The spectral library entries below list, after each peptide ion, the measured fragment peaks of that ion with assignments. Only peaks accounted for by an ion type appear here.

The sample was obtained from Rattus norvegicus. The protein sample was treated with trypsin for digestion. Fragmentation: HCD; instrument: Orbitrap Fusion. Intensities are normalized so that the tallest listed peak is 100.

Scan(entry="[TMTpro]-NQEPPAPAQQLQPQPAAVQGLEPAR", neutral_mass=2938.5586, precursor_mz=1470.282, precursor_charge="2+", moz=np.array([175.119, 226.118, 266.150, 297.155, 305.214, 326.182, 343.208, 419.257, 472.251, 519.320, 538.298, 547.315, 562.298, 642.355, 648.363, 659.331, 666.357, 676.357, 770.414, 773.410, 869.482, 913.504, 940.521, 941.501, 1108.608, 1132.608, 1333.718, 1334.722, 1444.750, 1461.779]), relInt=np.array([9, 4, 8, 7, 8, 6, 31, 32, 5, 9, 7, 39, 6, 12, 34, 6, 5, 100, 9, 16, 6, 8, 5, 12, 18, 9, 30, 31, 4, 8]), annotation=["y1", "internal QP", "internal PPA", "internal PAQ", "whole tag", "y3-NH3", "y3", "b1", "y4", "a2", "internal PAQQL", "b2", "internal PPAPAQ", "y6", "a3", "b3-NH3", "internal PAQQLQ", "b3", "y7", "b4", "y8", "a6", "y9", "b6", "y11", "y22++", "y13", "y13 M+1", "y14-NH3", "y14"])
P(correct): 0.99

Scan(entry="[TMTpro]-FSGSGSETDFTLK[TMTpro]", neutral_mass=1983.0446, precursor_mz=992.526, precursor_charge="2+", moz=np.array([120.081, 305.214, 424.288, 451.320, 452.283, 539.315, 564.404, 665.451, 740.390, 812.520, 827.423, 956.464, 983.523, 1172.538, 1319.606]), relInt=np.array([19, 55, 23, 100, 49, 17, 33, 24, 11, 28, 12, 15, 13, 33, 13]), annotation=["immonium F", "whole tag", "a1", "y1", "b1", "b2", "y2", "y3", "b5", "y4", "b6", "b7", "precursor-H2O++", "b9", "b10"])
P(correct): 0.99

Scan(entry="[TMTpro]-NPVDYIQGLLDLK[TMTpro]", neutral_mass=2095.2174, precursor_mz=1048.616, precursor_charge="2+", moz=np.array([136.076, 299.171, 305.214, 312.155, 342.202, 391.262, 419.257, 451.319, 475.218, 516.309, 564.403, 587.383, 615.378, 679.430, 716.361, 730.404, 792.513, 865.472, 893.467, 905.597, 962.618, 1006.551, 1073.653, 1090.676, 1134.608, 1191.629, 1203.761, 1304.718, 1366.824, 1481.850]), relInt=np.array([3, 4, 18, 13, 3, 15, 100, 36, 10, 10, 47, 7, 16, 23, 4, 56, 14, 5, 27, 5, 19, 15, 6, 9, 9, 5, 7, 4, 5, 3]), annotation=["immonium Y", "internal IQG", "whole tag", "internal PVD", "internal LLD", "a1", "b1", "y1", "internal PVDY", "b2", "y2", "a3", "b3", "y3", "internal PVDYIQ", "b4", "y4", "a5", "b5", "y5", "y6", "b6", "y7-NH3", "y7", "b7", "b8", "y8", "b9", "y9", "y10"])
P(correct): 0.99

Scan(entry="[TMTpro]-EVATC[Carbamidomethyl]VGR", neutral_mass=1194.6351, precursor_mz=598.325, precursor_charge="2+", moz=np.array([158.092, 175.119, 215.114, 232.140, 305.214, 314.182, 331.209, 406.262, 434.257, 474.213, 533.325, 604.362, 663.324, 687.399, 705.410, 762.392, 865.441]), relInt=np.array([34, 100, 24, 22, 28, 23, 23, 18, 57, 16, 45, 45, 29, 23, 33, 92, 23]), annotation=["y1-NH3", "y1", "y2-NH3", "y2", "whole tag", "y3-NH3", "y3", "a1", "b1", "y4-NH3", "b2", "b3", "y6", "b4-H2O", "b4", "y7", "b5"])
P(correct): 0.99

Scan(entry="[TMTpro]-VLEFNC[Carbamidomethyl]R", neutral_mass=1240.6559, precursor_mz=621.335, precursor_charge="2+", moz=np.array([120.081, 158.092, 175.119, 243.133, 262.118, 275.080, 305.214, 318.123, 335.149, 376.287, 404.282, 432.165, 449.192, 517.366, 579.234, 596.260, 646.409, 725.302, 793.476, 838.387, 907.519]), relInt=np.array([41, 34, 84, 23, 13, 21, 53, 52, 26, 39, 100, 53, 17, 61, 25, 99, 87, 19, 24, 51, 20]), annotation=["immonium F", "y1-NH3", "y1", "internal LE", "internal FN", "internal NC[Carbamidomethyl]", "whole tag", "y2-NH3", "y2", "a1", "b1", "y3-NH3", "y3", "b2", "y4-NH3", "y4", "b3", "y5", "b4", "y6", "b5"])
P(correct): 0.99

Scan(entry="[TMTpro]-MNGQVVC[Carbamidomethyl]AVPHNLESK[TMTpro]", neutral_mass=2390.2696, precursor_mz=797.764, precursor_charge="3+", moz=np.array([207.124, 235.119, 305.214, 349.161, 436.254, 451.320, 516.293, 538.351, 550.297, 564.820, 607.319, 667.394, 735.377, 780.478, 834.445, 894.520, 933.513, 1093.544, 1128.631, 1164.581, 1263.647]), relInt=np.array([23, 81, 36, 26, 20, 66, 24, 46, 15, 31, 13, 45, 100, 32, 74, 62, 35, 21, 49, 28, 26]), annotation=["internal PH-CO", "internal PH", "whole tag", "internal PHN", "b1", "y1", "y6++", "y2", "b2", "y7++", "b3", "y3", "b4", "y4", "b5", "y5", "b6", "b7", "y7", "b8", "b9"])
P(correct): 0.99